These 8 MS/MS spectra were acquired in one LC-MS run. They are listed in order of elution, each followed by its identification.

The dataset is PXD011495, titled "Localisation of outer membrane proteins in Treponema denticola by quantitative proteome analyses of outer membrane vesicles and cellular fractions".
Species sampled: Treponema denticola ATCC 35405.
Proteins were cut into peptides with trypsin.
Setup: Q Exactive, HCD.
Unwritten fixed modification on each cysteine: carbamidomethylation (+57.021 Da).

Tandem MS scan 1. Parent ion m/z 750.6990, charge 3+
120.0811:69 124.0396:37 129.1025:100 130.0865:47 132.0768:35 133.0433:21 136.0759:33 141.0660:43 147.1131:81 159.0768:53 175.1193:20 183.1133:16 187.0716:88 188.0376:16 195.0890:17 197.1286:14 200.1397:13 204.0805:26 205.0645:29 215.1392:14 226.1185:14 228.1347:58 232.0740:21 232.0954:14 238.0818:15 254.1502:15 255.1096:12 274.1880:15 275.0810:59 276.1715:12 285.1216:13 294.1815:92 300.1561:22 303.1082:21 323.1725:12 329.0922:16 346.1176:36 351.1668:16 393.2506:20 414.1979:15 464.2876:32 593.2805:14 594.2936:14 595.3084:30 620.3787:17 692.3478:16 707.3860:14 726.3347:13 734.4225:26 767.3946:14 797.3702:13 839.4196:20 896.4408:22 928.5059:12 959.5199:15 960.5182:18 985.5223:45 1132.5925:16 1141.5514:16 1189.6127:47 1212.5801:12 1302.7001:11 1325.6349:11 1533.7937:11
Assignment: GEINCAASGSLGFGGHNGVAVFK via the M+1 peak
Reliability: firm
Modified residues: only the fixed ones
Theoretical neutral mass: 2248.0695 Da
Matched intensity: 66%
Cleavages seen: 15 of 22
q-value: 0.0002
Fragment matches: 147.1131 [y1]; 294.1815 [y2]; 393.2506 [y3]; 197.1286 [y3²⁺]; 464.2876 [y4]; 620.3787 [y6]; 734.4225 [y7]; 928.5059 [y9]; 985.5223 [y10]; 1132.5925 [y11]; 1189.6127 [y12]; 595.3084 [y12²⁺]; 1302.7001 [y13]; 1533.7937 [y16]; 767.3946 [y16²⁺]; 187.0716 [b2]; 300.1561 [b3]; 414.1979 [b4]; 129.1025 [y1-H2O]; 130.0865 [y1-NH3]; 276.1715 [y2-H2O]; 159.0768 [a2]; 195.0890 [internal GH]; 200.1397 [internal IN-CO]; 204.0805 [internal CA-CO]; 228.1347 [internal IN]; 232.0740 [internal CA]; 232.0954 [internal SGS]; 275.0810 [internal NC]; 346.1176 [internal NCA]; 120.0811 [immonium F]; 133.0433 [immonium C(cam)]

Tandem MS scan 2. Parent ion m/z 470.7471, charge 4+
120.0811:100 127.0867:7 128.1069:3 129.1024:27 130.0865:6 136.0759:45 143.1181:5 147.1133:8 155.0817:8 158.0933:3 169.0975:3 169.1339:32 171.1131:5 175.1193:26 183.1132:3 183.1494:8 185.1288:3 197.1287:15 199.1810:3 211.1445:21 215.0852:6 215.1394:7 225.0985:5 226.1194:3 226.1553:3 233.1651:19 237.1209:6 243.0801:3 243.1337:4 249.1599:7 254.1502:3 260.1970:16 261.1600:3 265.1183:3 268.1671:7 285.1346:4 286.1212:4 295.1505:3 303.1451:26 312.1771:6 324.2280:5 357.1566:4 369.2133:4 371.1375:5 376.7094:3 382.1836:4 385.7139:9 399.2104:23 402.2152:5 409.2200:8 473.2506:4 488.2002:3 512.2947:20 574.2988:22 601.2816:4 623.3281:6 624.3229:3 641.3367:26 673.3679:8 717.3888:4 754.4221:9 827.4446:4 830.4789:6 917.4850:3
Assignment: FLDDKELTYIEISHR via the M+1 peak
Reliability: firm
Modified residues: none
Theoretical neutral mass: 1877.9523 Da
Matched intensity: 51%
Cleavages seen: 8 of 14
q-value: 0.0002
Fragment matches: 175.1193 [y1]; 312.1771 [y2]; 399.2104 [y3]; 512.2947 [y4]; 641.3367 [y5]; 754.4221 [y6]; 917.4850 [y7]; 261.1600 [b2]; 158.0933 [y1-NH3]; 295.1505 [y2-NH3]; 382.1836 [y3-NH3]; 623.3281 [y5-H2O]; 233.1651 [a2]; 197.1287 [internal LT-H2O]; 215.1394 [internal LT]; 225.0985 [internal SH]; 243.1337 [internal EL]; 265.1183 [internal TY]; 488.2002 [internal DDKE]; 120.0811 [immonium F]; 136.0759 [immonium Y]

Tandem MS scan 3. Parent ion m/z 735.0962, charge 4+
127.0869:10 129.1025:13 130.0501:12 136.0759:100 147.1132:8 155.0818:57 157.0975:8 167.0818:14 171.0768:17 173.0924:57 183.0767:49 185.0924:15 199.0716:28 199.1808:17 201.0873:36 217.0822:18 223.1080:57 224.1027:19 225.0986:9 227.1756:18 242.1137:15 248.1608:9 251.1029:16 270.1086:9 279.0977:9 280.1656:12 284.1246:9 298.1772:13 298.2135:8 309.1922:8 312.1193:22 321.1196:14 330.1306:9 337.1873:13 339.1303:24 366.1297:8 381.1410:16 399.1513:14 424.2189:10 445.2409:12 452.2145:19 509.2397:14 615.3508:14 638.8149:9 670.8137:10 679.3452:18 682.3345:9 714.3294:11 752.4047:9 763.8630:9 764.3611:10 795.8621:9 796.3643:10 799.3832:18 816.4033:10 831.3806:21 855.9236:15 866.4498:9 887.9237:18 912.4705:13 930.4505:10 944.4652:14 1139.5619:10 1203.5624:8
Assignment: EAESYDGPSIIIAYSHCINHGINM[Oxidation]TK via the M+1 peak
Reliability: firm
Modified residues: oxidation on M24
Theoretical neutral mass: 2935.3480 Da
Matched intensity: 87%
Cleavages seen: 15 of 25
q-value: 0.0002
Fragment matches: 147.1132 [y1]; 248.1608 [y2]; 509.2397 [y4]; 679.3452 [y6]; 816.4033 [y7]; 930.4505 [y8]; 1203.5624 [y10]; 670.8137 [y11²⁺]; 714.3294 [y12²⁺]; 795.8621 [y13²⁺]; 831.3806 [y14²⁺]; 887.9237 [y15²⁺]; 944.4652 [y16²⁺]; 201.0873 [b2]; 330.1306 [b3]; 129.1025 [y1-H2O]; 445.2409 [y4-CH4SO]; 615.3508 [y6-CH4SO]; 752.4047 [y7-CH4SO]; 799.3832 [y7-NH3]; 866.4498 [y8-CH4SO]; 1139.5619 [y10-CH4SO]; 638.8149 [y11-CH4SO²⁺]; 682.3345 [y12-CH4SO²⁺]; 763.8630 [y13-CH4SO²⁺]; 855.9236 [y15-CH4SO²⁺]; 912.4705 [y16-CH4SO²⁺]; 183.0767 [b2-H2O]; 312.1193 [b3-H2O]; 399.1513 [b4-H2O]; 173.0924 [a2]; 127.0869 [internal GP-CO]; 155.0818 [internal GP]; 157.0975 [internal PS-CO]; 167.0818 [internal PS-H2O]; 185.0924 [internal PS]; 199.0716 [internal ES-H2O]; 199.1808 [internal II-CO]; 217.0822 [internal ES]; 223.1080 [internal SY-CO]; 224.1027 [internal GPS-H2O]; 225.0986 [internal SH]; 227.1756 [internal II]; 242.1137 [internal GPS]; 251.1029 [internal SY]; 270.1086 [internal DGP]; 279.0977 [internal YD]; 280.1656 [internal PSI-H2O]; 298.1772 [internal PSI]; 298.2135 [internal IIA]; 366.1297 [internal SYD]; 136.0759 [immonium Y]; 764.3611 [y13-CH4SO²⁺ 13C]; 796.3643 [y13²⁺ 13C]

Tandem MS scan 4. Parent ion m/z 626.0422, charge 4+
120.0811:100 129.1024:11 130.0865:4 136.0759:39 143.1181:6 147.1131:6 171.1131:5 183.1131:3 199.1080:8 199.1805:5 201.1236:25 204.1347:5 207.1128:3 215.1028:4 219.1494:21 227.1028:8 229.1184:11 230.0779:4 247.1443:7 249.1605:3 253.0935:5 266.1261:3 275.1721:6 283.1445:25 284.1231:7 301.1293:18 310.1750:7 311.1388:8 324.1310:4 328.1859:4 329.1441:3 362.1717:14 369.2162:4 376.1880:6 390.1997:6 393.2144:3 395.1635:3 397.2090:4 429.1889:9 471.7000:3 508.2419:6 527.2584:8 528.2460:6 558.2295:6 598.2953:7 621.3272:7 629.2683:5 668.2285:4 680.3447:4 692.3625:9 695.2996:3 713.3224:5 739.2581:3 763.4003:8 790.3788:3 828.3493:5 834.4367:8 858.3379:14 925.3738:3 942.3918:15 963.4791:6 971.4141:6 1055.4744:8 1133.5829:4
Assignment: YHQEAN[Deamidated]GGIFVDIINDDAHDAGK via the M+1 peak
Reliability: good
Modified residues: deamidation on N6
Theoretical neutral mass: 2499.1302 Da
Matched intensity: 72%
Cleavages seen: 16 of 22
Fragment matches: 147.1131 [y1]; 204.1347 [y2]; 275.1721 [y3]; 390.1997 [y4]; 527.2584 [y5]; 598.2953 [y6]; 713.3224 [y7]; 828.3493 [y8]; 942.3918 [y9]; 471.7000 [y9²⁺]; 1055.4744 [y10]; 528.2460 [y10²⁺]; 301.1293 [b2]; 429.1889 [b3]; 558.2295 [b4]; 629.2683 [b5]; 858.3379 [b8]; 971.4141 [b9]; 129.1024 [y1-H2O]; 130.0865 [y1-NH3]; 925.3738 [y9-NH3]; 143.1181 [internal GI-CO]; 171.1131 [internal GI]; 201.1236 [internal DI-CO]; 215.1028 [internal VD]; 219.1494 [internal FV-CO]; 229.1184 [internal DI]; 230.0779 [internal ND]; 247.1443 [internal FV]; 253.0935 [internal HD]; 266.1261 [internal HQ]; 324.1310 [internal DAH]; 328.1859 [internal VDI]; 329.1441 [internal QEA]; 362.1717 [internal FVD]; 120.0811 [immonium F]; 136.0759 [immonium Y]

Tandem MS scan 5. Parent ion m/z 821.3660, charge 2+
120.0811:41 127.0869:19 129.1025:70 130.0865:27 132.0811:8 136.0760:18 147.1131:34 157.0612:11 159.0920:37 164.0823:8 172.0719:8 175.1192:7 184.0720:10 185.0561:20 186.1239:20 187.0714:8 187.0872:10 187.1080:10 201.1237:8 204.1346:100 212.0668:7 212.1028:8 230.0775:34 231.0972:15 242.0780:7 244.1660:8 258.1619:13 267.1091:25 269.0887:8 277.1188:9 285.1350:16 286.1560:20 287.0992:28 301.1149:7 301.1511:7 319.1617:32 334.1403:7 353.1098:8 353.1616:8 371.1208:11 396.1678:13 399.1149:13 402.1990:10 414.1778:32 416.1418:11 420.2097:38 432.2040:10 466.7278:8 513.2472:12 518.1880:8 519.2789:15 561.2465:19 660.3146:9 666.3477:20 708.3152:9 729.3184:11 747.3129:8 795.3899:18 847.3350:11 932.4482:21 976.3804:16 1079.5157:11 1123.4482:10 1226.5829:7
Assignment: NN[Deamidated]GEFFHEFVTDGK
Reliability: good
Alternative assignments: N[Deamidated]NGEFFHEFVTDGK (speculative)
The peaks do not settle the modification site.
Modified residues: deamidation on N2
Theoretical neutral mass: 1640.7107 Da
Matched intensity: 72%
Cleavages seen: 12 of 13
Fragment matches for the first candidate: 147.1131 [y1]; 204.1346 [y2]; 319.1617 [y3]; 420.2097 [y4]; 519.2789 [y5]; 666.3477 [y6]; 795.3899 [y7]; 932.4482 [y8]; 466.7278 [y8²⁺]; 1079.5157 [y9]; 1226.5829 [y10]; 230.0775 [b2]; 287.0992 [b3]; 416.1418 [b4]; 847.3350 [b7]; 976.3804 [b8]; 1123.4482 [b9]; 129.1025 [y1-H2O]; 130.0865 [y1-NH3]; 186.1239 [y2-H2O]; 187.1080 [y2-NH3]; 301.1511 [y3-H2O]; 402.1990 [y4-H2O]; 212.0668 [b2-H2O]; 269.0887 [b3-H2O]; 399.1149 [b4-NH3]; 187.0714 [internal GE]; 201.1237 [internal VT]; 267.1091 [internal HE]; 277.1188 [internal EF]; 285.1350 [internal FH]; 334.1403 [internal GEF]; 396.1678 [internal FHE-H2O]; 414.1778 [internal FHE]; 432.2040 [internal FFH]; 513.2472 [internal HEFV]; 561.2465 [internal EFFH]; 120.0811 [immonium F]

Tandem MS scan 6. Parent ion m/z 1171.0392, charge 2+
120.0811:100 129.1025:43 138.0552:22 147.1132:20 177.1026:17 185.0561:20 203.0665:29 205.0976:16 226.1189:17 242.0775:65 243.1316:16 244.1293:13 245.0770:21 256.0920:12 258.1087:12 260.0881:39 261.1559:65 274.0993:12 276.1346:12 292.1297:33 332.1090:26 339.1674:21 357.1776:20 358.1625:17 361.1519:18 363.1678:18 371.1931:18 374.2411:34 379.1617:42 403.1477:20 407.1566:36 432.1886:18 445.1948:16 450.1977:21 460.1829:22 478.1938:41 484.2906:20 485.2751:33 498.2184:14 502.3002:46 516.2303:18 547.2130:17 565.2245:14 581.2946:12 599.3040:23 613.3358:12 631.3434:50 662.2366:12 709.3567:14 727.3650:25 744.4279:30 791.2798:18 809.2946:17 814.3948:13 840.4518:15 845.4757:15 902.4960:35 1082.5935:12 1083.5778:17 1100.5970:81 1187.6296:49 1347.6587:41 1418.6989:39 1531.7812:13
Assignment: DSGFASDELACSPTGTLEQLNK via the M+1 peak
Reliability: firm
Modified residues: only the fixed ones
Theoretical neutral mass: 2339.0587 Da
Matched intensity: 86%
Cleavages seen: 18 of 21
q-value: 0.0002
Fragment matches: 147.1132 [y1]; 261.1559 [y2]; 374.2411 [y3]; 502.3002 [y4]; 631.3434 [y5]; 744.4279 [y6]; 845.4757 [y7]; 902.4960 [y8]; 1100.5970 [y10]; 1187.6296 [y11]; 1347.6587 [y12]; 1418.6989 [y13]; 1531.7812 [y14]; 203.0665 [b2]; 260.0881 [b3]; 407.1566 [b4]; 478.1938 [b5]; 565.2245 [b6]; 809.2946 [b8]; 129.1025 [y1-H2O]; 244.1293 [y2-NH3]; 484.2906 [y4-H2O]; 485.2751 [y4-NH3]; 613.3358 [y5-H2O]; 1082.5935 [y10-H2O]; 1083.5778 [y10-NH3]; 185.0561 [b2-H2O]; 242.0775 [b3-H2O]; 460.1829 [b5-H2O]; 547.2130 [b6-H2O]; 662.2366 [b7-H2O]; 791.2798 [b8-H2O]; 379.1617 [a4]; 450.1977 [a5]; 177.1026 [internal GF-CO]; 205.0976 [internal GF]; 245.0770 [internal DE]; 258.1087 [internal EQ]; 276.1346 [internal GFA]; 292.1297 [internal SGF]; 332.1090 [internal SDE]; 357.1776 [internal PTGT]; 358.1625 [internal DEL]; 363.1678 [internal SGFA]; 371.1931 [internal LEQ]; 403.1477 [internal ASDE]; 432.1886 [internal LACS]; 445.1948 [internal SDEL]; 599.3040 [internal PTGTLE]; 120.0811 [immonium F]

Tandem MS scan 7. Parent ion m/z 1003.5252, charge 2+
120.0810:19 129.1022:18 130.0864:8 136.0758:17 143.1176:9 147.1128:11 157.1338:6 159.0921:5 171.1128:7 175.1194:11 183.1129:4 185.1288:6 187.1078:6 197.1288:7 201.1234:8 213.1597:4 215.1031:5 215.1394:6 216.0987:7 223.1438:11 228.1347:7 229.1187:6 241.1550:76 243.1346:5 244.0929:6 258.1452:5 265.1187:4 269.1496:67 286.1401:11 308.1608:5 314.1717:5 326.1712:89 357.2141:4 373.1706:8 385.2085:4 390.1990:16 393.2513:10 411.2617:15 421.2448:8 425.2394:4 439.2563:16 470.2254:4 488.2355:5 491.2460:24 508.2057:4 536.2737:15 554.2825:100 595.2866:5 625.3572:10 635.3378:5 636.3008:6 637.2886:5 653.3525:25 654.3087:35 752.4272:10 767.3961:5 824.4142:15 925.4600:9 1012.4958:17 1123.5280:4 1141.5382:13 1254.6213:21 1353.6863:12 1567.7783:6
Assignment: [Delta:H(2)C(2)]-ELGIDVVIESTGIYTNEK
Reliability: good
Modified residues: an acetaldehyde adduct on the N-terminus
Theoretical neutral mass: 2005.0256 Da
Matched intensity: 87%
Cleavages seen: 15 of 17
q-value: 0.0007
Fragment matches: 147.1128 [y1]; 390.1990 [y3]; 491.2460 [y4]; 654.3087 [y5]; 767.3961 [y6]; 824.4142 [y7]; 925.4600 [y8]; 1012.4958 [y9]; 1141.5382 [y10]; 1254.6213 [y11]; 1353.6863 [y12]; 1567.7783 [y14]; 269.1496 [b2]; 326.1712 [b3]; 439.2563 [b4]; 554.2825 [b5]; 653.3525 [b6]; 129.1022 [y1-H2O]; 130.0864 [y1-NH3]; 258.1452 [y2-H2O]; 373.1706 [y3-NH3]; 636.3008 [y5-H2O]; 637.2886 [y5-NH3]; 1123.5280 [y10-H2O]; 308.1608 [b3-H2O]; 421.2448 [b4-H2O]; 536.2737 [b5-H2O]; 635.3378 [b6-H2O]; 241.1550 [a2]; 411.2617 [a4]; 625.3572 [a6]; 143.1176 [internal LG-CO]; 171.1128 [internal LG]; 187.1078 [internal DV-CO]; 201.1234 [internal ID-CO]; 213.1597 [internal VI]; 215.1031 [internal DV]; 215.1394 [internal IE-CO]; 216.0987 [internal TN]; 229.1187 [internal ID]; 243.1346 [internal IE]; 244.0929 [internal NE]; 265.1187 [internal YT]; 286.1401 [internal GID]; 314.1717 [internal DVV]; 385.2085 [internal GIDV]; 508.2057 [internal YTNE]; 136.0758 [immonium Y]

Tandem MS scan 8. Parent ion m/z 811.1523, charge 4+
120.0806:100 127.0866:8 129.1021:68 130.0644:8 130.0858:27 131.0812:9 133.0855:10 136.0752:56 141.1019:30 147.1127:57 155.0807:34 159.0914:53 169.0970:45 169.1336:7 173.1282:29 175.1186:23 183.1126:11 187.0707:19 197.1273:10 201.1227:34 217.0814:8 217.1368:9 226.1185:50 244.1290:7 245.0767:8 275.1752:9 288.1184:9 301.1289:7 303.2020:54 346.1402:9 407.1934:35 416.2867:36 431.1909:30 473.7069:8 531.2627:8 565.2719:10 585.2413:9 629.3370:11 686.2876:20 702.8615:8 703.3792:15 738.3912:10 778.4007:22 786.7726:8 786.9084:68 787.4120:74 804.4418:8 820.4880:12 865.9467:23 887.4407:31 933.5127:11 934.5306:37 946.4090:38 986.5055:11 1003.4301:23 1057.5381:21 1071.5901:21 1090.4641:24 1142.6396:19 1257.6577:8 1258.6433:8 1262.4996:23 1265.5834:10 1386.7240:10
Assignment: LSWNKYEGTEGMISAPAFDAHNGTFVIGVK via the M+2 peak
Reliability: good
Modified residues: none
Theoretical neutral mass: 3238.5757 Da
Matched intensity: 66%
Cleavages seen: 15 of 29
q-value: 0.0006
Fragment matches: 147.1127 [y1]; 303.2020 [y3]; 416.2867 [y4]; 820.4880 [y8]; 934.5306 [y9]; 1071.5901 [y10]; 1142.6396 [y11]; 1257.6577 [y12]; 702.8615 [y13²⁺]; 738.3912 [y14²⁺]; 786.9084 [y15²⁺]; 865.9467 [y17²⁺]; 201.1227 [b2]; 629.3370 [b5]; 1265.5834 [b11]; 129.1021 [y1-H2O]; 130.0858 [y1-NH3]; 1386.7240 [y13-H2O]; 778.4007 [y15-NH3²⁺]; 183.1126 [b2-H2O]; 531.2627 [b9-H2O²⁺]; 173.1282 [a2]; 141.1019 [internal AP-CO]; 169.0970 [internal AP]; 187.0707 [internal EG]; 288.1184 [internal EGT]; 301.1289 [internal WN]; 431.1909 [internal PAFD]; 120.0806 [immonium F]; 136.0752 [immonium Y]; 159.0914 [immonium W]; 787.4120 [y15²⁺ 13C]